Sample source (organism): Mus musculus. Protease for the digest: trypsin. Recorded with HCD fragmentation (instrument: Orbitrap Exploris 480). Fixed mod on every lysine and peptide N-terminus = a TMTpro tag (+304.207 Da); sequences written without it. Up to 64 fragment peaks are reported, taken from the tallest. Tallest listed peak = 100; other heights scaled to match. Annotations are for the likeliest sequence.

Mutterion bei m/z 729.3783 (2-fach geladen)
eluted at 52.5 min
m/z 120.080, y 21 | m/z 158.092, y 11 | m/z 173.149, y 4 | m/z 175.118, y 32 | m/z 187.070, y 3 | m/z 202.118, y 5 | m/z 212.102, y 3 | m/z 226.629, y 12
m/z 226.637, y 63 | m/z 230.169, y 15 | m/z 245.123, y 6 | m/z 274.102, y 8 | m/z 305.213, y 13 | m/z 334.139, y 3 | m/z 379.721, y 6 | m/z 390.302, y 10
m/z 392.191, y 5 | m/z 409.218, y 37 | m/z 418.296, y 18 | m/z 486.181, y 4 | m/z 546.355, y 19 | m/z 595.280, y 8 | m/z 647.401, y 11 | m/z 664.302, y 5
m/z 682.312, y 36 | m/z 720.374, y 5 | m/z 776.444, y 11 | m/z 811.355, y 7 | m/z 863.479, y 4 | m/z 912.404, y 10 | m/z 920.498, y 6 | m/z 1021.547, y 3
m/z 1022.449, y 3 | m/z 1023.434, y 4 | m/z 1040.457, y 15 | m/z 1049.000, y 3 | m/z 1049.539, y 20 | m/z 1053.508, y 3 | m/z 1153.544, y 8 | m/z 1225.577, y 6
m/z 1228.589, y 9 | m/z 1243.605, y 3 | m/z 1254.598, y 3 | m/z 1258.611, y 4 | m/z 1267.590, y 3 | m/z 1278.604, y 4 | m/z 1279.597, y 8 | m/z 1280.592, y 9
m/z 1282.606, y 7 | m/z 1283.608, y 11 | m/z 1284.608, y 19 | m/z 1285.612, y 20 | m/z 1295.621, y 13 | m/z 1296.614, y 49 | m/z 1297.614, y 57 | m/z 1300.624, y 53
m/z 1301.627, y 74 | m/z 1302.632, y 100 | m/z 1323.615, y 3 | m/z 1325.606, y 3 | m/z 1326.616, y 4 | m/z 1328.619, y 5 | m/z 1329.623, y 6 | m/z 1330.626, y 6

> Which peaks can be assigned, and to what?
y1+ +R (175.118), y3+ +FS (409.218), y5+ +GE (595.280), y6+ +S (682.312), y7+ +E (811.355), y8+ +T (912.404), y9+ +Q (1040.457), b1+ +L (418.296), b2+ +Q (546.355), b3+ +T (647.401), b4+ +E (776.444), b5+ +S (863.479), b6+ +G (920.498), b7+ +E (1049.539), y1-NH3+ (158.092), y2-NH3+ (245.123), y3-NH3+ (392.191), y6-H2O+ (664.302), y9-H2O+ (1022.449), y9-NH3+ (1023.434), a1+ (390.302), a7+ (1021.547), prec-H2O++ (720.374), ESG internal (274.102), GEF internal (334.139), immonium F (120.080), intact tag (305.213)

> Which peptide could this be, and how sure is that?
LQTESGEFSR
Certainty: 99%
Competing matches: n/a

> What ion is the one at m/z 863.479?
Assignment for m/z 863.479: b5+, i.e. the first 5 residues (LQTES), charge 1+.